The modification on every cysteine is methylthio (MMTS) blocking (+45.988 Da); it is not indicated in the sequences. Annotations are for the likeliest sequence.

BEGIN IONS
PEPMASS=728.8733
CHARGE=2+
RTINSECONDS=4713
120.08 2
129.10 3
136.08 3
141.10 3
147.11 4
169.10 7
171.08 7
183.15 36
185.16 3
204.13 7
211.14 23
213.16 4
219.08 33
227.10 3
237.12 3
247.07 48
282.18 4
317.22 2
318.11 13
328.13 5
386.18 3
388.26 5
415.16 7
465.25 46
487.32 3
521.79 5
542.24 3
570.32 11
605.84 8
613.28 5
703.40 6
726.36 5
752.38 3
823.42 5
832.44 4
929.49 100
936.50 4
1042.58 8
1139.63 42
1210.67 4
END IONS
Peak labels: y(1) +K at 147.11, y(2) +G at 204.13, y(3) +L at 317.22, y(4) +A at 388.26, y(5) +V at 487.32, y(7) +SE at 703.40, y(8) +E at 832.44, y(9) +P at 929.49, y(9)^2 at 465.25, y(10) +L at 1042.58, y(10)^2 at 521.79, y(11) +P at 1139.63, y(11)^2 at 570.32, y(12) +A at 1210.67, y(12)^2 at 605.84, b(2) +DM at 247.07, b(3) +A at 318.11, b(4) +P at 415.16, y(1)-H2O at 129.10, a(2) at 219.08, AP-CO internal at 141.10, AP internal at 169.10, PL-CO internal at 183.15, PL internal at 211.14, PE internal at 227.10, APL internal at 282.18, PESEV internal at 542.24, PESEVA internal at 613.28
Top candidate: DMAPLPESEVALGK (firm, 99%)
PTMs: none
Molecular formula: C63H105N15O22S
Theoretical neutral mass: 1455.7279 Da
Precursor error: +2.8 ppm
Cleavages seen: 11 of 13
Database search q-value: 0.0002
Protein's organism: Rattus norvegicus
Order not fixed by the main ion series: D1-M2, S8-E9

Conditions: organism=Rattus norvegicus. Liver powder solubilised in 1% SDS, reduced with TCEP, alkylated with MMTS, SP4 cleanup, Lys-C/trypsin digestion, C18 desalting; 50 cm C18 nanoLC, 120 min gradient, Orbitrap Exploris 480 DDA with FAIMS (-40/-60 V). The sample: strain: BXH6 recombinant inbred; material: liver; genotype: wild type. The protease used was trypsin. Fragmentation by HCD; spectra measured on Orbitrap Exploris 480.